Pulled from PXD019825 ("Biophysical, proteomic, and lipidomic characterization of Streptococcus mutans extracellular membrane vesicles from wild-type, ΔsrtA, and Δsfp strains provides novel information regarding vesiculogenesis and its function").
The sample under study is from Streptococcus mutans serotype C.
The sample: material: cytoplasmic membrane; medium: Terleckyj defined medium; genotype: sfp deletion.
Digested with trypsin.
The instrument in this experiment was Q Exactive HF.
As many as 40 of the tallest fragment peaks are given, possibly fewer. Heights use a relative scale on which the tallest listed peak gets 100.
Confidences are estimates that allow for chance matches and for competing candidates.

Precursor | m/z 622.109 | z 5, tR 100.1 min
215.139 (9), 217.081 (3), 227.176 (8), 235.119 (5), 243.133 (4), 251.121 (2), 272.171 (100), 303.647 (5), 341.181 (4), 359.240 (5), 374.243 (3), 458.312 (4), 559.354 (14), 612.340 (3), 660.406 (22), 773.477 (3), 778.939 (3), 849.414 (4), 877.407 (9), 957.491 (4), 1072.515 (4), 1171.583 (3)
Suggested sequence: IIFMADGEILEDTTDVDGFFKHPKDPR
Assignment confidence: 60%
Alternative assignments: none close
Precursor neutral mass: 3105.509 Da
Fragment matches:
int. EI-CO	215.139
int. DT	217.081
b2	227.176
int. HP	235.119
int. EI	243.133
y2	272.171
int. PKD	341.181
b3	374.243
y5	612.340
a8	849.414
b8	877.407
y20-NH3^2	1171.583